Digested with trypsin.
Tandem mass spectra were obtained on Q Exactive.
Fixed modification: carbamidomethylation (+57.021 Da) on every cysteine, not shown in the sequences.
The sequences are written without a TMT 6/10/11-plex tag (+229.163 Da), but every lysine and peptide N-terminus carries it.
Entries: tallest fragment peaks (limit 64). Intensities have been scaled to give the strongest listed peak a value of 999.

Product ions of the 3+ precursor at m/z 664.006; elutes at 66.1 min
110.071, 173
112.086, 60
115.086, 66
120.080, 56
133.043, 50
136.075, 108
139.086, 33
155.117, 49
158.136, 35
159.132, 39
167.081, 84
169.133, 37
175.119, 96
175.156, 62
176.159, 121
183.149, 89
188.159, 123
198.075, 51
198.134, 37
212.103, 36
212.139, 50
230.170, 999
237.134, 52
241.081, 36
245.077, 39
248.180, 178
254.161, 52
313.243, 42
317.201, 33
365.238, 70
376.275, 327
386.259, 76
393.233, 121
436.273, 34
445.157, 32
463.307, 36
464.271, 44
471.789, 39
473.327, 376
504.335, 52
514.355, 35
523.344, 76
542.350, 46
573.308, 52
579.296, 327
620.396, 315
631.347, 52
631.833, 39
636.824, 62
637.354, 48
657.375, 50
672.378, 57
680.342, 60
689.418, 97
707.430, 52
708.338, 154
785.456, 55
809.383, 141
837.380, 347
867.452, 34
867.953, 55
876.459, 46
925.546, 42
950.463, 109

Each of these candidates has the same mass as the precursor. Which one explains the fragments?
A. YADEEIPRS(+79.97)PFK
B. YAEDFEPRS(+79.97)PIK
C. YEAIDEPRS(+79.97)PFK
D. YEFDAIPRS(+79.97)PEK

The answer is A. Count of matched b and y ions: 9 for A, 4 for B, 5 for C and 2 for D.

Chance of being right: 99%
Peak assignments:
  230.170 intact tag
  837.380 b5
  376.275 y1
  579.296 b3
  620.396 y3
  708.338 b4
  809.383 a5
  393.233 b1
  950.463 b6
  136.075 imm Y
  689.418 y4-H3PO4
  523.344 y2
  365.238 a1
  636.824 b9-H3PO4++
  112.086 imm R-NH3
  680.342 a4
  120.080 imm F
  631.347 parent-H3PO4+++
  657.375 y9-H3PO4++
  464.271 b2
  471.789 y6-H3PO4++
  436.273 a2
  445.157 internal ADEE